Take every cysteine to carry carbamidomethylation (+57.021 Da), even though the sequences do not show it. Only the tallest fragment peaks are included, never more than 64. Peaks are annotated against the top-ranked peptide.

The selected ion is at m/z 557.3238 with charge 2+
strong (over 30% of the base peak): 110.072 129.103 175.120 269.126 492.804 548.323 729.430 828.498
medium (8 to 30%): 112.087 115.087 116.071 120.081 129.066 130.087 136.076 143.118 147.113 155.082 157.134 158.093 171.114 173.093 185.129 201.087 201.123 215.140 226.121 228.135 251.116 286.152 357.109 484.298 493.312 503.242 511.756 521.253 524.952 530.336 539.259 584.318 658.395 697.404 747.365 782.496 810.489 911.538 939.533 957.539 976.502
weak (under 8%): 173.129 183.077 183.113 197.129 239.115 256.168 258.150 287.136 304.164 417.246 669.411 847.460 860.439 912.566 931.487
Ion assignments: 175.120 (y1 +R), 304.164 (y2 +E), 417.246 (y3 +L), 530.336 (y4 +L), 658.395 (y5 +Q), 729.430 (y6 +A), 828.498 (y7 +V), 492.804 (y8++ +R), 286.152 (b2 +ER), 584.318 (b5 +VAQ), 697.404 (b6 +L), 810.489 (b7 +L), 939.533 (b8 +E), 158.093 (y1-NH3), 287.136 (y2-NH3), 269.126 (b2-NH3), 669.411 (a6), 782.496 (a7), 911.538 (a8), 548.323 (parent-H2O++), 143.118 (internal-VA-CO), 171.114 (internal-VA), 112.087 (imm. R-NH3)
Match: ERVAQLLER - very strong
PTMs: none
Calculated mass: 1112.6302 Da
Intensity explained: 48%
Source protein: Plectin (PLEC, Q15149)
Protein's organism: Homo sapiens
Residues the ladder does not order: none

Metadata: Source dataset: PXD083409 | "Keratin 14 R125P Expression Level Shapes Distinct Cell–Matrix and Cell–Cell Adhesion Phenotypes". Material from Homo sapiens was analysed. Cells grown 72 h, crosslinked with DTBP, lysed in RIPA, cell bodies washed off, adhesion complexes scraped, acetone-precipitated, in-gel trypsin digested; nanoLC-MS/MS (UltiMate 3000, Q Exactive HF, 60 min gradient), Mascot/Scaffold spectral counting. Experimental condition: material: integrin adhesion complexes from keratinocytes; time: 72 h culture; extract: DTBP-crosslinked integrin adhesion complex isolation, in-gel trypsin digestion. The proteins had been digested by trypsin. The measurements were made on Q Exactive HF.